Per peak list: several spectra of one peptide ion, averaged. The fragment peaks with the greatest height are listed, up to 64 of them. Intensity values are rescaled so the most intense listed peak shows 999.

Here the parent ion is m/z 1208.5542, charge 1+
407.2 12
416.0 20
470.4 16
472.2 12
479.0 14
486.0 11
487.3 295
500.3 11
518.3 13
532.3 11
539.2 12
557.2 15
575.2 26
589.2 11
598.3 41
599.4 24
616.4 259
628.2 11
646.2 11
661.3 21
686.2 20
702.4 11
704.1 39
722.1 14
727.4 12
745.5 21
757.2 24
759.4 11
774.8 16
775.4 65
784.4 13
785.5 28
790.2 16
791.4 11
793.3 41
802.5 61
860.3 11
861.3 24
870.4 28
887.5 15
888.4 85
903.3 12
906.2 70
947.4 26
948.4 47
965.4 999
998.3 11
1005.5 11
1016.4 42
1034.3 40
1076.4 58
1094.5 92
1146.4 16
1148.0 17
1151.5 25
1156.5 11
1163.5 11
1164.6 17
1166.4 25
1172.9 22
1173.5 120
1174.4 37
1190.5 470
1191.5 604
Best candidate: GGEYGEEALQR - 99%
Theoretical neutral mass: 1207.5469 Da | Share of listed intensity explained: 69% | Cleavages seen: 5 of 10 | Protein's organism: Rattus norvegicus | Stretches of unproven order: Y4-E6, A8-R11
Peaks accounted for: 487.3 is y4, 616.4 is y5, 965.4 is y8, 1094.5 is y9, 1151.5 is y10, 575.2 is b6-18, 888.4 is b9-18, 1016.4 is b10-18, 1190.5 is p-18, 1191.5 is p-17

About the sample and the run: Organism of origin: Rattus norvegicus. Which fragmentation method? CID. Fragment m/z values are accurate only to about 0.5.